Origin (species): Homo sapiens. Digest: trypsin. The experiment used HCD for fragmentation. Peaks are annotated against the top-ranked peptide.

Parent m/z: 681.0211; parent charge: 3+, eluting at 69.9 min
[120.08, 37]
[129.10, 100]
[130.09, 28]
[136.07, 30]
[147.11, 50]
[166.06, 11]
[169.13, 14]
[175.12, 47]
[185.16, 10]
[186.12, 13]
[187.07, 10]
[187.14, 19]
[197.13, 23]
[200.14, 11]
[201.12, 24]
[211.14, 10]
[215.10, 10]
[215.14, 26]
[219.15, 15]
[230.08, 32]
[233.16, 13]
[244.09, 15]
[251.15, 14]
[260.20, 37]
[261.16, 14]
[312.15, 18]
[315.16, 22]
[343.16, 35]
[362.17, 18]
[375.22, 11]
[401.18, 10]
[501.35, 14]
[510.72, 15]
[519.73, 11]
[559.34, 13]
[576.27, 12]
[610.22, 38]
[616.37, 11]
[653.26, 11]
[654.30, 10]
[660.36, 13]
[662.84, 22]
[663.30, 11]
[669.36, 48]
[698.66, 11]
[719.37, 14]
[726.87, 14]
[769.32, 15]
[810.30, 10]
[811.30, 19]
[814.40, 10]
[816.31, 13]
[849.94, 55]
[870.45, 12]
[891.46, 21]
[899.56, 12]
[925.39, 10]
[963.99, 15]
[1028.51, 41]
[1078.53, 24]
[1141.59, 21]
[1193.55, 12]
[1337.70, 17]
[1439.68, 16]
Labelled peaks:
mz,ion
120.08,immonium F
129.10,y(1)-H2O
130.09,y(1)-NH3
147.11,y(1)
230.08,b(2)
260.20,y(2)
312.15,VDP internal
315.16,a(3)
343.16,b(3)
362.17,FVD internal
375.22,y(3)
559.34,y(5)
660.36,y(12)-H2O²⁺
669.36,y(12)²⁺
719.37,y(6)
726.87,y(13)²⁺
849.94,y(15)²⁺
891.46,y(8)
963.99,y(17)²⁺
1028.51,y(9)
1141.59,y(10)
1337.70,y(12)
Call: [Carbamyl]-ADIFVDPVLHTAC[Carbamidomethyl]ALDIK
Conf.: near certain
Modified residues: carbamylation on the N-terminus and carbamidomethylation on C13
Mass error: +3.2 ppm
Matched intensity: 50%
From protein: Golgi apparatus protein 1 (GLG1, Q92896)
Position in protein: 1059-1076
Protein's organism: Homo sapiens
Observed mass: 2040.041 Da
Order taken from the database: F4-V5, P7-V8, T11-A12, A14-L15